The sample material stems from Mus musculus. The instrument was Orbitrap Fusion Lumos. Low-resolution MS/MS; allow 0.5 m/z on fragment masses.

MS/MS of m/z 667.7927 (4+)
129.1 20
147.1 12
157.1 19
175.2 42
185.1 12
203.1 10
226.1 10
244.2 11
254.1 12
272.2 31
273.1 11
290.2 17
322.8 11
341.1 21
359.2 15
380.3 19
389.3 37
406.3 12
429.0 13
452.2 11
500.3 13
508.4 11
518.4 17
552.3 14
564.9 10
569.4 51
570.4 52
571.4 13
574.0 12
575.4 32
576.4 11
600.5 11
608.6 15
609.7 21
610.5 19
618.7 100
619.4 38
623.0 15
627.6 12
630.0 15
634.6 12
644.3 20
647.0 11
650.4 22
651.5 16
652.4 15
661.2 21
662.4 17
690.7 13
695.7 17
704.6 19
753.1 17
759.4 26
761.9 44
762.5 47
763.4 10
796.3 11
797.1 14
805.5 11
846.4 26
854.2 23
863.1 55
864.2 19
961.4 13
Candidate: RPKPERPPSTSSSDSDSDS[Phospho]GEVDR, doubtful; else RPKPERPPSTS[Phospho]SSDSDSDSGEVDR, doubtful; else RPKPERPPSTSS[Phospho]SDSDSDSGEVDR, doubtful; else RPKPERPPS[Phospho]TSSSDSDSDSGEVDR, doubtful
Observed mass: 2667.142 Da
Fragment matches (top candidate):
* 129.1 = a1+
* 175.2 = y1+
* 226.1 = a2+
* 254.1 = b2+
* 290.2 = y2+
* 389.3 = y3+
* 500.3 = y4-H2O+
* 518.4 = y4+
* 574.0 = b10++ or y10++
* 575.4 = y5+
* 576.4 = y5+ iso1
* 608.6 = b5+ or b11-H2O++
* 644.3 = y6-H3PO4+
* 661.2 = b12++
* 704.6 = b13++
* 759.4 = y7-H3PO4+
* 761.9 = y14++ or b14++
* 805.5 = b15++
* 846.4 = y8-H3PO4+
* 863.1 = b16++
* 961.4 = y9-H3PO4+